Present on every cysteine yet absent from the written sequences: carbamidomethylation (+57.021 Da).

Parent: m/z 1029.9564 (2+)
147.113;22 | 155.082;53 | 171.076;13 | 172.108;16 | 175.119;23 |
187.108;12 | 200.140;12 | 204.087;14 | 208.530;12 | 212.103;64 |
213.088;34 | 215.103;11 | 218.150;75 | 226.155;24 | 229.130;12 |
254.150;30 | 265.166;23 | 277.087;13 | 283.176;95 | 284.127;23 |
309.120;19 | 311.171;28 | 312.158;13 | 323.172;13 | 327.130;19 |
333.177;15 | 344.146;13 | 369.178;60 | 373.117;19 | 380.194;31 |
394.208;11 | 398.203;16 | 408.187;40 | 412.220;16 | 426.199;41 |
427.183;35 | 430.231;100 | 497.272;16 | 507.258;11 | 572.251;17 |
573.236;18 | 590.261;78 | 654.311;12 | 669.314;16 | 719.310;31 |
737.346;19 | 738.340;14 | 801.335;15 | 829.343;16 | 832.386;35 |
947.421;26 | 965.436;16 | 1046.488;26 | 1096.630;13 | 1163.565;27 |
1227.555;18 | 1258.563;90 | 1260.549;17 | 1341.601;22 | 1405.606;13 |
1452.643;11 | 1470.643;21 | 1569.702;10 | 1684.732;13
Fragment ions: y1 = 147.113, b2 = 155.082, int(VD-CO) = 187.108, y2-H2O = 200.140, b3 = 212.103, int(PD) = 213.088, int(VD) = 215.103, y2 = 218.150, int(PGV) = 254.150, int(EM(+15.99)) = 277.087, a4 = 283.176, int(PDA) = 284.127, b4 = 311.171, int(PDV) = 312.158, y3 = 333.177, int(DVE) = 344.146, int(PGVD) = 369.178, int(CPD) = 373.117, a5 = 398.203, b5-H2O = 408.187, y4-H2O = 412.220, b5 = 426.199, int(PDVD) = 427.183, y4 = 430.231, b6-H2O = 507.258, y5-H2O = 572.251, y5-NH3 = 573.236, y5 = 590.261, b7 = 654.311, int(PDVDLE) = 669.314, y6 = 719.310, b8-CH4SO = 737.346, y7 = 832.386, y8 = 947.421, y9 = 1046.488, y11 = 1258.563, y12-CH4SO = 1341.601, y12 = 1405.606, y13-CH4SO = 1470.643, y14-CH4SO = 1569.702, y15-CH4SO = 1684.732
Assignment: GPGVDVEM(+15.99)PDVDLECPDAK
ID confidence: 99%
Precursor mass error: +2.9 ppm
Matched intensity: 77%
Backbone bonds with an ion: 15 of 18
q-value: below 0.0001
Organism: Felis catus
Order not shown by the fragments: G1-P2, V6-E7, P9-D10

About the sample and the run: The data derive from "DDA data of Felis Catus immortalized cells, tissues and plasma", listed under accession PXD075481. The biological material was derived from Felis catus. The sample: material: brain tissue; health: healthy. Digestion of the proteins employed trypsin. Spectra from Q Exactive HF, fragmentation method HCD.